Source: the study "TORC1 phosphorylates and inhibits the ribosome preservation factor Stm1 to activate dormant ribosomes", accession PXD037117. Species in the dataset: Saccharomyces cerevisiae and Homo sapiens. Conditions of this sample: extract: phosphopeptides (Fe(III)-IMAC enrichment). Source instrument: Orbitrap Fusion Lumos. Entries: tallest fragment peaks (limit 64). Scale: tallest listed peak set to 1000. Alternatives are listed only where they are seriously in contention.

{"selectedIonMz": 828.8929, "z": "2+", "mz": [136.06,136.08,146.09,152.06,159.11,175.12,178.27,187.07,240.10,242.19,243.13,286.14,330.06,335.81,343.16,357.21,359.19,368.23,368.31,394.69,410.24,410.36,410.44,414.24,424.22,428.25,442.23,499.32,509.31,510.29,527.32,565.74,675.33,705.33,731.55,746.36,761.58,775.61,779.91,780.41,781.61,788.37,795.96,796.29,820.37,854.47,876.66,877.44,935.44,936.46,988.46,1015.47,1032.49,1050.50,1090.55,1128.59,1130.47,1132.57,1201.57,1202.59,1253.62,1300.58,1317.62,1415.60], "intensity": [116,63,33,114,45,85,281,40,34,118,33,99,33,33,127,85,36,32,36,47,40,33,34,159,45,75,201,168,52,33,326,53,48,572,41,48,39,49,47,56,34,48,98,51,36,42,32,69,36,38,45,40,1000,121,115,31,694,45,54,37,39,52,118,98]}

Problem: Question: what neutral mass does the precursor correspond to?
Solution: A neutral mass of 1655.771 Da follows from (m/z − 1.00728) × 2.

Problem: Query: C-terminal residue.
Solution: R, that is, arginine.

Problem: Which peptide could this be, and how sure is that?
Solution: LKDAVPFT(+79.97)PFNGDR - confident

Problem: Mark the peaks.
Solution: y1 175.12 | int(DA) 187.07 | b2 242.19 | int(DAV) 286.14 | b3 357.21 | y7-H3PO4 2+ 394.69 | b4-H2O 410.24 | int(KDAV) 414.24 | b4 428.25 | a5 499.32 | b5-H2O 509.31 | b5-NH3 510.29 | b5 527.32 | y9 2+ 565.74 | y6 705.33 | parent-H3PO4 2+ 779.91 | parent-H3PO4 2+ isotope 780.41 | y7-H3PO4 788.37 | parent-NH3 2+ 820.37 | b8-H3PO4 854.47 | b8-NH3 935.44 | b8-NH3 isotope 936.46 | y9 1130.47 | y11-H3PO4 1202.59 | y11 1300.58 | y12-H3PO4 1317.62 | y12 1415.60

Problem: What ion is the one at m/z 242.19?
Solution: m/z 242.19 represents b2, namely the first 2 residues (LK), charge 1+.

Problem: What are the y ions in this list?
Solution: y1, y6, y9, y11 and y12.

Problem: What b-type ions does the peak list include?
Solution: b2, b3, b4 and b5.

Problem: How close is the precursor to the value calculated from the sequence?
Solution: Against the calculated m/z of 828.8927, the error is +0.2 ppm.